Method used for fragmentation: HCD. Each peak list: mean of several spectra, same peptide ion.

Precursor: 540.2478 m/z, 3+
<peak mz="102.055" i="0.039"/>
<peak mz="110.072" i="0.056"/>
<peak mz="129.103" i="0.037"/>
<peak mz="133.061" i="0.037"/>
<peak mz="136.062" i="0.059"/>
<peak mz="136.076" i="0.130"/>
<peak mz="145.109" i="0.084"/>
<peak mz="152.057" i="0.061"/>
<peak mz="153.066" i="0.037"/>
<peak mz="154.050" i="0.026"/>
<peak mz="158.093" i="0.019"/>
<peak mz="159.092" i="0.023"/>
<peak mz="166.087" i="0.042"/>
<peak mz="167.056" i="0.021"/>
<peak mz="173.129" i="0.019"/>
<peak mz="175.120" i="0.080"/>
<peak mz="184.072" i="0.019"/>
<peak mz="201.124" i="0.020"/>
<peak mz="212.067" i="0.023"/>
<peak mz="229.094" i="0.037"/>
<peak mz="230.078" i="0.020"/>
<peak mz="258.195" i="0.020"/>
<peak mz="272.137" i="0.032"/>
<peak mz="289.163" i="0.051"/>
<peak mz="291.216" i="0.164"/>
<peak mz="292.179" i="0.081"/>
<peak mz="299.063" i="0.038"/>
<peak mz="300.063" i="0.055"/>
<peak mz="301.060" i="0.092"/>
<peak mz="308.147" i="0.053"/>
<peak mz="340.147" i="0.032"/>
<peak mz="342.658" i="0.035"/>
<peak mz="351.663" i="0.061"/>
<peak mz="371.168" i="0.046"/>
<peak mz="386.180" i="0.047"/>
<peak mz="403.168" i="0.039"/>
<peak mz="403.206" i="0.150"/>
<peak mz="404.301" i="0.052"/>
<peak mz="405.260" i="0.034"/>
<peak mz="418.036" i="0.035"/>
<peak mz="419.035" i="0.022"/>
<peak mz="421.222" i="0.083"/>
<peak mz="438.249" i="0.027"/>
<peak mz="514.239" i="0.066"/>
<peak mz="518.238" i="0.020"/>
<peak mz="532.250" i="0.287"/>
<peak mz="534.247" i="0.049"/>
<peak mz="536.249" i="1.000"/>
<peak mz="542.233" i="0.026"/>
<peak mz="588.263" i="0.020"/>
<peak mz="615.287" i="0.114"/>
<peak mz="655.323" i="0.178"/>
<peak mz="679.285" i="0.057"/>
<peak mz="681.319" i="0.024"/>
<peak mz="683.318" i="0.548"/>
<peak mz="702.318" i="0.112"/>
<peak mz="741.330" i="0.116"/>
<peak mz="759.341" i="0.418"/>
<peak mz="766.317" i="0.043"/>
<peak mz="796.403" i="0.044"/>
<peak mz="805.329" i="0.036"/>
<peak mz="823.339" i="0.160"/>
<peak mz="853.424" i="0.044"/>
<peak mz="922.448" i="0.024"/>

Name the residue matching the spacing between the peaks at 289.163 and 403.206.
The gap equals 114.043 and corresponds to asparagine (N), which has a residue mass of 114.043.

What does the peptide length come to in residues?
The peptide is 12 residues long.

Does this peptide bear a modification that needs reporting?
Yes, list an iTRAQ 4-plex tag on the N-terminus and oxidation on M8.

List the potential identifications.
{"[+144.1021]-FEDFLGSM[+15.9949]ENNR": "near certain"}

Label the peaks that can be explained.
175.12: y_1 | 289.16: y_2 | 403.21: y_3 | 532.25: y_4 | 679.29: y_5 | 340.15: y_5(2+) | 766.32: y_6 | 823.34: y_7 | 292.18: b_1 | 421.22: b_2 | 536.25: b_3 | 683.32: b_4 | 796.40: b_5 | 853.42: b_6 | 158.09: y_1-NH3 | 272.14: y_2-NH3 | 386.18: y_3-NH3 | 514.24: y_4-H2O | 615.29: y_5-CH4SO | 308.15: y_5-CH4SO(2+) | 702.32: y_6-CH4SO | 759.34: y_7-CH4SO | 805.33: y_7-H2O | 403.17: y_7-H2O(2+) | 518.24: b_3-H2O | 922.45: b_7-H2O | 655.32: a_4 | 534.25: precursor-H2O(3+) | 229.09: int(NN) | 102.06: immonium E | 145.11: whole tag

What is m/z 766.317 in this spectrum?
m/z 766.317 is labelled y_6, which refers to the last 6 residues (SMENNR), charge 1+.

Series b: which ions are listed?
b1, b2, b3, b4, b5 and b6.